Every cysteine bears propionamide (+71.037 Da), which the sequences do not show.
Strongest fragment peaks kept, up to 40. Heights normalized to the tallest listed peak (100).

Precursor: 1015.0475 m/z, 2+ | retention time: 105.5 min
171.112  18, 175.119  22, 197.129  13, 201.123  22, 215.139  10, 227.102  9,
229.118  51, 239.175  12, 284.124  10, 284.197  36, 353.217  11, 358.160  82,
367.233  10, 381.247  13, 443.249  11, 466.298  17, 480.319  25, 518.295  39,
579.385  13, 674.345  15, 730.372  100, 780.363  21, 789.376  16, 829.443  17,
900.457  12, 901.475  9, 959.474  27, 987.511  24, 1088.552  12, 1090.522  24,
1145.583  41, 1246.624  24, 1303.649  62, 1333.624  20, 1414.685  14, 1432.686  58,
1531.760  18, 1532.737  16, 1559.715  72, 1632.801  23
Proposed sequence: VALLTVEGTGTSAVPDLTER
Estimated confidence: almost certain, 99%
Precursor mass error: +3.2 ppm
Share of listed intensity explained: 62%
Bonds covered: 14 of 19
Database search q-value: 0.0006
Precursor neutral mass: 2028.080 Da
Marked peaks:
b2 171.112
y1 175.119
internal-VP 197.129
internal-TV 201.123
internal-LT 215.139
internal-VE 229.118
b3 284.197
internal-LTVE 443.249
b5-H2O 480.319
y4 518.295
b6-H2O 579.385
y6 730.372
y7 829.443
y9 987.511
y10 1088.552
y11 1145.583
y12 1246.624
y13 1303.649
y14-H2O 1414.685
y14 1432.686
y15 1531.760
y16 1632.801

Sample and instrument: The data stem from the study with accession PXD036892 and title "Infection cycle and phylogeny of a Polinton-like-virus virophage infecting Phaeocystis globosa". Experimental condition: method: Q Exactive HF. Proteolytic enzyme: trypsin. Spectra were acquired by HCD fragmentation.